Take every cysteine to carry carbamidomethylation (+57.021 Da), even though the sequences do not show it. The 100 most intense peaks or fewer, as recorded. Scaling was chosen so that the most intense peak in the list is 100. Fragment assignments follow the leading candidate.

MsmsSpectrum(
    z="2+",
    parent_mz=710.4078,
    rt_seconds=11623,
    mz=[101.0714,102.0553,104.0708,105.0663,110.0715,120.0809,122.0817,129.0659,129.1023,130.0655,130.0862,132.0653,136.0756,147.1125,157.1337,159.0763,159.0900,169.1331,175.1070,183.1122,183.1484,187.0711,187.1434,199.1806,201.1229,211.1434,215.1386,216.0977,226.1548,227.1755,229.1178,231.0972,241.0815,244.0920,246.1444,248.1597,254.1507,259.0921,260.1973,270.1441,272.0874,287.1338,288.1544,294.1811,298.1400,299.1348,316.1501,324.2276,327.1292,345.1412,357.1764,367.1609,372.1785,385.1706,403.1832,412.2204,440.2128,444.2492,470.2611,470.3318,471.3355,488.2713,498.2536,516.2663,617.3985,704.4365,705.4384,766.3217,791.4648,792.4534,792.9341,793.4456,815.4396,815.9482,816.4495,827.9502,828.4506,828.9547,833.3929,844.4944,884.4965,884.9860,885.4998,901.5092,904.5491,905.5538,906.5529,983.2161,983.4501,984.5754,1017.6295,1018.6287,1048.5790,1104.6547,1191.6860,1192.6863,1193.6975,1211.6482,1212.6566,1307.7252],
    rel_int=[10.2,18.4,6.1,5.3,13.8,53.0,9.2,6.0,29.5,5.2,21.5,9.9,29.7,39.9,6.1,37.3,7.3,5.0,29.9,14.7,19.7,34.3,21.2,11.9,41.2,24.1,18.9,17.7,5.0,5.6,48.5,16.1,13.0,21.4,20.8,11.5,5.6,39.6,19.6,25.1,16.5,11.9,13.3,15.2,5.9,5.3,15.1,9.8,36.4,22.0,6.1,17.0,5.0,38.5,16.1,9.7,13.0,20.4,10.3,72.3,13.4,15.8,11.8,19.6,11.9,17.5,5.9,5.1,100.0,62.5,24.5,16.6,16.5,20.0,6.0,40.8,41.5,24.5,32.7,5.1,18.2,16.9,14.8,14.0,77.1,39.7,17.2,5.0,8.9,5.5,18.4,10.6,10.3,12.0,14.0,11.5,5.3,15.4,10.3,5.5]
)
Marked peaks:
immonium F: 120.0809
y1-H2O: 129.1023
y1-NH3: 130.0862
y1: 147.1125
a2: 201.1229
b2: 229.1178
y2: 260.1973
a3: 288.1544
b3-H2O: 298.1400
b3: 316.1501
int(PLL): 324.2276
b4-H2O: 385.1706
b4: 403.1832
y4: 470.3318
y4 isotope: 471.3355
a5: 488.2713
b5-H2O: 498.2536
b5: 516.2663
y5: 617.3985
y6: 704.4365
y6 isotope: 705.4384
y7: 791.4648
y8: 904.5491
y8 isotope: 905.5538
y8 2nd isotope: 906.5529
y9: 1017.6295
y9 isotope: 1018.6287
y10: 1104.6547
y11: 1191.6860
y11 isotope: 1192.6863
y11 2nd isotope: 1193.6975
Putative IDs:
#1 LDSSLISSFPLLK [99%]

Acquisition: Sample species: Homo sapiens. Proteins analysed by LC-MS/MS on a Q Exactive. Conditions of this sample: method: Q Exactive, LC-MS/MS. Precursors were fragmented using HCD.